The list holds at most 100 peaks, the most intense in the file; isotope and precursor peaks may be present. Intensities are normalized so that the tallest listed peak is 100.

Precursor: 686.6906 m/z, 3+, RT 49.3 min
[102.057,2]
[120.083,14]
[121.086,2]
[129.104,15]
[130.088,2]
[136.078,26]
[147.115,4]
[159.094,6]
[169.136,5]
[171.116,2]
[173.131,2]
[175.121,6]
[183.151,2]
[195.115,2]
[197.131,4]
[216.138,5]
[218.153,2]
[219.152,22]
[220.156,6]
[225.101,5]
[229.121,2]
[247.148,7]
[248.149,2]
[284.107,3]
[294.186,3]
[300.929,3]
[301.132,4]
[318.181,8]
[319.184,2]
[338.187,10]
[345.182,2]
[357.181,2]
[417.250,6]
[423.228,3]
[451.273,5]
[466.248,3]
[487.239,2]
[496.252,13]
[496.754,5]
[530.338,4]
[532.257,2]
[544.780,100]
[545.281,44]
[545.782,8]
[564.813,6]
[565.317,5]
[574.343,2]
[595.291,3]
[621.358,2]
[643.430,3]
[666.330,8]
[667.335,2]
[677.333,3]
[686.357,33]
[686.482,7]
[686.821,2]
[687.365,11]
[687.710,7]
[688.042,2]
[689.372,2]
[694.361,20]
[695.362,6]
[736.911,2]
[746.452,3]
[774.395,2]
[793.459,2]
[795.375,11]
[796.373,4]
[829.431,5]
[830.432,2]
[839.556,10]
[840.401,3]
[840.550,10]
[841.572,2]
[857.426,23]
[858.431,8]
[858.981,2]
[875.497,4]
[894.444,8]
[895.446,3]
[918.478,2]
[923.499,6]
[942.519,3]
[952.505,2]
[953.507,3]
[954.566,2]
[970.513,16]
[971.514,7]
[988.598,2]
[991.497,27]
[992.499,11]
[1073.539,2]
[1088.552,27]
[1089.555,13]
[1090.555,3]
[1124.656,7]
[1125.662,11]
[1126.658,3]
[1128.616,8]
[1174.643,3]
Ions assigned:
175.121 → y1
466.248 → y3
595.291 → y4
666.330 → y5
795.375 → y6
894.444 → y7
991.497 → y8
496.252 → y8 2+
1088.552 → y9
544.780 → y9 2+
225.101 → b2
338.187 → b3
451.273 → b4
694.361 → b6
857.426 → b7
970.513 → b8
677.333 → b6-NH3
840.401 → b7-NH3
952.505 → b8-H2O
829.431 → a7
942.519 → a8
169.136 → int PV-CO
195.115 → int PP
197.131 → int PV
229.121 → int VE
294.186 → int PPV
357.181 → int LNE
423.228 → int PPVE
102.057 → immonium E
136.078 → immonium Y
496.754 → y8 2+ M+1
545.281 → y9 2+ M+1
545.782 → y9 2+ M+2
667.335 → y5 M+1
695.362 → b6 M+1
796.373 → y6 M+1
830.432 → a7 M+1
858.431 → b7 M+1
895.446 → y7 M+1
953.507 → b8-H2O M+1
971.514 → b8 M+1
992.499 → y8 M+1
1089.555 → y9 M+1
1090.555 → y9 M+2
Leading candidate: SHLLNEYLPPVEAEYQR
Confidence in the match: 99%
Mods: none; Chemical formula: C93H140N24O29; Precursor error: +13.7 ppm; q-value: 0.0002; Protein's organism: Carnobacterium divergens; Residues whose order the peaks leave open: S1-H2, N5-E6, Y15-Q16
Likely also present: FVGNNPVLLVGNK (2+, m/z 685.90): y1 147.115, b2 247.148, y3 318.181, y4 417.250, y5 530.338, b5 532.257, y11 1124.656

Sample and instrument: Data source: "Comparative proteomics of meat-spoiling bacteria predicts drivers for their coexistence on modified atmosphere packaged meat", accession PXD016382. Sample details: material: bacterial cells; medium: meat simulation medium; time: exponential growth phase. Peptides were generated by digestion with trypsin. The mass spectrometer used was Q Exactive HF-X, with HCD as the fragmentation method.